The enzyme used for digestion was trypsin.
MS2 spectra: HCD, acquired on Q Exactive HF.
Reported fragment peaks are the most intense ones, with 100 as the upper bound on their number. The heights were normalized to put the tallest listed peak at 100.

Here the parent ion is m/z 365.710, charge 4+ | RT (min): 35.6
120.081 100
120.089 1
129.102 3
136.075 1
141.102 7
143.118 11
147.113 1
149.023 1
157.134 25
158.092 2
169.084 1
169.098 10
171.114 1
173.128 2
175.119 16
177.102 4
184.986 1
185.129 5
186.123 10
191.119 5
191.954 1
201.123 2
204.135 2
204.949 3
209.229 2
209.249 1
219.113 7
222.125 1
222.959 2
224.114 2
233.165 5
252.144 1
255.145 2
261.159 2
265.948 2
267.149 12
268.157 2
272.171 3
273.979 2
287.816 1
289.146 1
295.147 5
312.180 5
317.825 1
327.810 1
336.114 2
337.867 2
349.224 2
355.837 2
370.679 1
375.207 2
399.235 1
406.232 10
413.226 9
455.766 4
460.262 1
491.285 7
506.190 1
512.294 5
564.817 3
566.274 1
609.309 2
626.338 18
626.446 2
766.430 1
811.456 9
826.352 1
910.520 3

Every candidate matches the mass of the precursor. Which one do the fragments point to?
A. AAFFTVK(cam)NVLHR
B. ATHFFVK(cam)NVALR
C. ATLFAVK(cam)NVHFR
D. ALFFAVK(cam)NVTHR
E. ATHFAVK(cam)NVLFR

D
Matched b and y ion counts: 2 for A, 1 for B, 1 for C, 12 for D and 1 for E.

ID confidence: probable, 90%
Labelled peaks: y1 +R (175.119), y2 +H (312.180), y3 +T (413.226), y4 +V (512.294), y5 +N (626.338), y6 +K(cam) (811.456), y6++ (406.232), y7 +V (910.520), y7++ (455.766), y8++ +A (491.285), y9++ +F (564.817), b2 +AL (185.129), y1-NH3 (158.092), y5-NH3 (609.309), a2 (157.134), internal AV-CO (143.118), internal AV (171.114), internal VT-CO (173.128), internal FA-CO (191.119), internal VT (201.123), internal FA (219.113), internal LF-CO (233.165), internal LF (261.159), internal FF-CO (267.149), internal FF (295.147), internal VK(cam)N (399.235), imm F (120.081)